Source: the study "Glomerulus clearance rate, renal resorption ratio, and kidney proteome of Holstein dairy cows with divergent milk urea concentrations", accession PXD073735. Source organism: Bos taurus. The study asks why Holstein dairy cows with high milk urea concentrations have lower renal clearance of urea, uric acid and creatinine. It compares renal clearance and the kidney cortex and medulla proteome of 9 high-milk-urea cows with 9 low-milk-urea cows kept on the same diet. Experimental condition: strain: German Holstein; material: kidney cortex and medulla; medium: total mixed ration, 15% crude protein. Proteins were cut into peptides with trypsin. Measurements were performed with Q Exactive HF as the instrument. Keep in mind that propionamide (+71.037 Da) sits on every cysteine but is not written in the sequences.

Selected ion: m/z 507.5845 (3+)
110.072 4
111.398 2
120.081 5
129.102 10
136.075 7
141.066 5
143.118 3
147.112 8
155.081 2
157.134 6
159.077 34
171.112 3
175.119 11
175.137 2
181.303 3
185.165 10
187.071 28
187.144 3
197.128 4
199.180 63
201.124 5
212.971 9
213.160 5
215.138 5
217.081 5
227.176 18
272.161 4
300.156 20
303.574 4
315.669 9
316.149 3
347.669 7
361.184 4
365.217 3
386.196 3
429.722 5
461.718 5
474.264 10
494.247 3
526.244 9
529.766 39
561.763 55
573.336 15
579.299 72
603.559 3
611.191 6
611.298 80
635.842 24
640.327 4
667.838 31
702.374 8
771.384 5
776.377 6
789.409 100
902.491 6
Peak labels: {"175.119": "y1 +R", "347.669": "y5 2+", "526.244": "y8 2+ +ELD", "561.763": "y9 2+ +A", "611.298": "y10 2+ +V", "667.838": "y11 2+ +I", "187.071": "b2 +DA", "300.156": "b3 +I", "315.669": "y5-CH4SO 2+", "494.247": "y8-CH4SO 2+", "529.766": "y9-CH4SO 2+", "579.299": "y10-CH4SO 2+", "635.842": "y11-CH4SO 2+", "159.077": "a2", "272.161": "a3"}
Sequence: DAIVAELDREM[Oxidation]SR [99%]
PTMs: oxidation on M11
Share of listed intensity explained: 53%
Cleavages seen: 6 of 12
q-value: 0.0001
From protein: Coatomer subunit epsilon (COPE, Q28104)
Location: 98-110
Species: Bos taurus
Observed mass: 1519.732 Da
Residues whose order the peaks leave open: D1-A2, E6-D8, R9-S12
Probable second peptide in the scan: LISEVIGER (2+, m/z 508.29): b2 227.176, y3 361.184, y4 474.264, y5 573.336, y6 702.374, y7 789.409, y8 902.491